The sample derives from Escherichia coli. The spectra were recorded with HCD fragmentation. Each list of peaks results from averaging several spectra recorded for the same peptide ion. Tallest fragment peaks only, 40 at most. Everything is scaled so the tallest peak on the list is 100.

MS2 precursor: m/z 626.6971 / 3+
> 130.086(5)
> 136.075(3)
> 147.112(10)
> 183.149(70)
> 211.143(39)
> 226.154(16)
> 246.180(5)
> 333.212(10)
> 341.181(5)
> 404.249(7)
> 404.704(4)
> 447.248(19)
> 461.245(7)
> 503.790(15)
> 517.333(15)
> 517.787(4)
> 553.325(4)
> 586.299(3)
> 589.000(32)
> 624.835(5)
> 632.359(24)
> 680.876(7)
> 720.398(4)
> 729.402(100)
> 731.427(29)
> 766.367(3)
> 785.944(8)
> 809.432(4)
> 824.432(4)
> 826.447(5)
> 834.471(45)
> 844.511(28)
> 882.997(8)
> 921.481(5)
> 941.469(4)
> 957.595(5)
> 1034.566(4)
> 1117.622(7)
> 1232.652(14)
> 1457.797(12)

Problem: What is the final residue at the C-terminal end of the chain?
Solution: It is lysine (K).

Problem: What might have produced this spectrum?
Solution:
  LPPLPKDC[+57.0215]ILVDLASVK 99%

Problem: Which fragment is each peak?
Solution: 130.09 = y1-NH3 | 147.11 = y1 | 183.15 = a2 | 211.14 = b2 | 226.15 = internal-PK | 246.18 = y2 | 333.21 = y3 | 341.18 = internal-PKD | 404.25 = y4 | 461.25 = b8(2+) | 517.33 = y5 | 517.79 = b9(2+) | 589.00 = y16(3+) | 632.36 = y6 | 680.88 = y12(2+) | 720.40 = y13-H2O(2+) | 729.40 = y13(2+) | 731.43 = y7 | 785.94 = y14(2+) | 834.47 = y15(2+) | 844.51 = y8 | 883.00 = y16(2+) | 921.48 = b8 | 957.60 = y9 | 1034.57 = b9 | 1117.62 = y10 | 1232.65 = y11 | 1457.80 = y13